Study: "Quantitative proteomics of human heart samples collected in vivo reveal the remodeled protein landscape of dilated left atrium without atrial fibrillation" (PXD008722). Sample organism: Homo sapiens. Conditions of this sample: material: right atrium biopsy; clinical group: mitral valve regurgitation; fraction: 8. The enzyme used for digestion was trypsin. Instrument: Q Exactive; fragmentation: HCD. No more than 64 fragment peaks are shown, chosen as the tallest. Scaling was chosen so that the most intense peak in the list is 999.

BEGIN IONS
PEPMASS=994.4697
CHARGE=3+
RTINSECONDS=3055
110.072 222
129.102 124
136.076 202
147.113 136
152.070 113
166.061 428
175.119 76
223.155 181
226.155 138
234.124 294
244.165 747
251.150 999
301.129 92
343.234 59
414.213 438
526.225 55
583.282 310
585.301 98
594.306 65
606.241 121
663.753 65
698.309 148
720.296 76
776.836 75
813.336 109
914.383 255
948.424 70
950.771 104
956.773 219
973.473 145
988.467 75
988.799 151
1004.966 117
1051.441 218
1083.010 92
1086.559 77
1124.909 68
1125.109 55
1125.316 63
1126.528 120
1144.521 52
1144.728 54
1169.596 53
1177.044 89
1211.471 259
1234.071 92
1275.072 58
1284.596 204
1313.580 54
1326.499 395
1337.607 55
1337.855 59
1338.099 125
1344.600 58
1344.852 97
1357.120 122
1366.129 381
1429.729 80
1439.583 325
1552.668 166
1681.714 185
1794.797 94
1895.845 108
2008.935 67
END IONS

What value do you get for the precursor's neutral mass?
2980.387 Da = 3 × (m/z − 1.00728).

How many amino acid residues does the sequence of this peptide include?
The peptide has 26 residues.

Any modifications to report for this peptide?
The answer is yes: carbamidomethylation on C17.

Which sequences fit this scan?
1. IHYTNTSGVLTLEILDC[Carbamidomethyl]HTDDSGTYR - 99%

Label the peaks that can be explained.
251.150 b2 | 414.213 b3 | 1326.499 y11 | 1366.129 y24++ | 1439.583 y12 | 583.282 y5 | 1211.471 y10 | 914.383 y8 | 110.072 immonium H | 956.773 y25+++ | 1051.441 y9 | 1284.596 y23++ | 136.076 immonium Y | 1681.714 y14 | 223.155 a2 | 1552.668 y13 | 988.799 precursor-NH3+++ | 698.309 y6 | 973.473 b9 | 1357.120 y24-H2O++ | 606.241 y10++ | 1126.528 y20++ | 1004.966 y17++ | 813.336 y7 | 1895.845 y16 | 585.301 b11-H2O++ | 1794.797 y15 | 1083.010 y19++ | 301.129 internal HY | 1234.071 y22++ | 1177.044 y21++ | 1429.729 b13 | 1086.559 b10 | 720.296 y12++ | 175.119 y1 | 776.836 y13++ | 988.467 precursor-H2O+++ | 948.424 y16++ | 2008.935 y17 | 594.306 b11++ | 663.753 y11++ | 526.225 y9++ | 1169.596 b11-H2O